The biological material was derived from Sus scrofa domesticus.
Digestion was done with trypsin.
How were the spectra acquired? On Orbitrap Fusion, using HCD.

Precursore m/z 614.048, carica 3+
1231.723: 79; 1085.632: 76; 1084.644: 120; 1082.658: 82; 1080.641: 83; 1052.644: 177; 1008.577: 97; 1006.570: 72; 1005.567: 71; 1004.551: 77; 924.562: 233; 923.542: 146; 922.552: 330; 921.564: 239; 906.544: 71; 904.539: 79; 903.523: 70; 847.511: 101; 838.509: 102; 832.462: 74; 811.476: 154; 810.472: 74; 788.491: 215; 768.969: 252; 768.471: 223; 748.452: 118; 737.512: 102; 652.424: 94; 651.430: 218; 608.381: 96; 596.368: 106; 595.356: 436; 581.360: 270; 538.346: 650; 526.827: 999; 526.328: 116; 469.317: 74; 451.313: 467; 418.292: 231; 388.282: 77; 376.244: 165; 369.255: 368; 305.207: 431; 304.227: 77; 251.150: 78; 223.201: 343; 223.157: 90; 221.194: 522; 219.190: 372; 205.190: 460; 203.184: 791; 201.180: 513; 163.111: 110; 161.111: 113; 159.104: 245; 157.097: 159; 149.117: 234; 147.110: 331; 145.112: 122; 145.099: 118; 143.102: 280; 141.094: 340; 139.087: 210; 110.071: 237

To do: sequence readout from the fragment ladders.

Neutral precursor mass: 1839.122 Da, from m/z 614.048 at charge 3+.

Start at 19.018 (water plus a proton) and follow the y series from the C-terminus:
y1 451.313: +432.295 = K(+304.21)
y2 538.346: +87.033 = S
y3 651.430: +113.084 = L/I
y4 788.491: +137.061 = H
y5 903.523: +115.032 = D
y6 1004.551: +101.028 = T
From the last y ion to the whole peptide (MH+): 835.58 = a gap that fits K(+304.21) + V, after taking off the terminal +304.21 (order open)

b-ion series, N-terminus onward, starting at 1.007 (a proton):
b1 737.512: +736.505 = K(+304.21) with the terminal +304.21
b? 1052.644: +315.132 = a gap that fits E + W (order open)

Joining the ladders at b 737.512 and y 1004.551: 99.07 = V

The match is (+304.21)-K(+304.21)VTDHISK(+304.21) (calculated mass 1839.135 Da). Telling L from I takes more than these masses.

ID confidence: 99%
Annotation: 526.827 = b4 2+, 538.346 = y2, 451.313 = y1, 595.356 = b5 2+, 369.255 = b1 2+, 110.071 = immonium H, 651.430 = y3, 788.491 = y4, 1052.644 = b4, 737.512 = b1, 608.381 = parent-NH3 3+, 1004.551 = y6, 1085.632 = y7-H2O, 469.317 = b3 2+, 903.523 = y5